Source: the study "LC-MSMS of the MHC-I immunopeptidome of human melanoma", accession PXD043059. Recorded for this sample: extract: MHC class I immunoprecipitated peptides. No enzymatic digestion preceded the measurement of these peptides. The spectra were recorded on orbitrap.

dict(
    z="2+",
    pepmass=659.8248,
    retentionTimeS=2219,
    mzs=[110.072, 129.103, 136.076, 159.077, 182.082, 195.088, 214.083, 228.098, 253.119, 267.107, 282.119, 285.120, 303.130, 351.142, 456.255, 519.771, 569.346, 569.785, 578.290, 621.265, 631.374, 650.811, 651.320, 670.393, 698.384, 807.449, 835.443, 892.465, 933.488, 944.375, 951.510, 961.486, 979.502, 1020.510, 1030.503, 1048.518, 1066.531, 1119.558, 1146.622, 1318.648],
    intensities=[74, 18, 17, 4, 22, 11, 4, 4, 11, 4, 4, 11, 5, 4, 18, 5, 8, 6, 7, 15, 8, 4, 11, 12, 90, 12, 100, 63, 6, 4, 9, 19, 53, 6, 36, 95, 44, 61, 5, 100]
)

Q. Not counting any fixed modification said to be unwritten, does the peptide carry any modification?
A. No, nothing to report.

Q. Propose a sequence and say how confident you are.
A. RVAELEHGSSAY (0.99)

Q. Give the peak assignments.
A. [(182.08, "y1"), (253.12, "y2"), (621.27, "y6"), (456.26, "b4"), (569.35, "b5"), (698.38, "b6"), (835.44, "b7"), (892.47, "b8"), (979.50, "b9"), (1066.53, "b10"), (961.49, "b9-H2O"), (1048.52, "b10-H2O"), (1119.56, "b11-H2O"), (670.39, "a6"), (807.45, "a7"), (1318.65, "parent"), (159.08, "int(SA)"), (195.09, "int(HG)"), (267.11, "int(EH)"), (282.12, "int(HGS)"), (303.13, "int(GSSA)"), (110.07, "Imm-H"), (136.08, "Imm-Y")]